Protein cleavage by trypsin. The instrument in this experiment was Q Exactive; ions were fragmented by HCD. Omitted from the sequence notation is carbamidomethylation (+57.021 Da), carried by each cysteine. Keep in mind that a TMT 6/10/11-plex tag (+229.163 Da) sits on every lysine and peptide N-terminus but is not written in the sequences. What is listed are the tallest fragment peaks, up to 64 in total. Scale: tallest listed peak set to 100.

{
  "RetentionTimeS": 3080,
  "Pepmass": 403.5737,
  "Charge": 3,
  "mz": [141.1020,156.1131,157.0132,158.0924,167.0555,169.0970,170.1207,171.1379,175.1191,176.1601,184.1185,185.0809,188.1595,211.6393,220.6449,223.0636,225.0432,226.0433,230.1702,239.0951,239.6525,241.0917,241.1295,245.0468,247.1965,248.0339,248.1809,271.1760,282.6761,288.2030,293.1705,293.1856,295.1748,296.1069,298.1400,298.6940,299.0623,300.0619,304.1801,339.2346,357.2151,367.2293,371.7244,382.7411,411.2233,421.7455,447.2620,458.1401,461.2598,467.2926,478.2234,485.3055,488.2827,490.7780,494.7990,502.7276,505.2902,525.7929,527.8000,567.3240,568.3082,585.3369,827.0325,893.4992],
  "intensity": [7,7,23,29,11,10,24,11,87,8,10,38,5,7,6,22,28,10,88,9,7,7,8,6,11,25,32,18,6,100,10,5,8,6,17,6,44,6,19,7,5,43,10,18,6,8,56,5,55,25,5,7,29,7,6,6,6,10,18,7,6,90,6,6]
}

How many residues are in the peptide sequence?
8 residues in total.

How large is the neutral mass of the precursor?
1207.699 Da = 3 × (m/z − 1.00728).

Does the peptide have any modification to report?
Nope.

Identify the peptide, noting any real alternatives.
HTRPAELR (prob. 0.95)

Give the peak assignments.
141.1020 internal PA-CO
158.0924 y1-NH3
169.0970 internal PA
175.1191 y1
184.1185 b1(2+)
230.1702 whole tag
271.1760 y2-NH3
288.2030 y2
293.1705 y5(2+)
298.1400 internal PAE
304.1801 b3-NH3(2+)
339.2346 a1
367.2293 b1
411.2233 internal PAEL
421.7455 y7(2+)
461.2598 b6(2+)
488.2827 y4
567.3240 y5-H2O
568.3082 y5-NH3
585.3369 y5

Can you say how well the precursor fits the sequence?
Taking 403.5736 as the calculated m/z, the error equals +0.4 ppm.

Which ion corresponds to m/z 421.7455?
That peak, m/z 421.7455, is y7(2+): the last 7 residues (TRPAELR), charge 2+.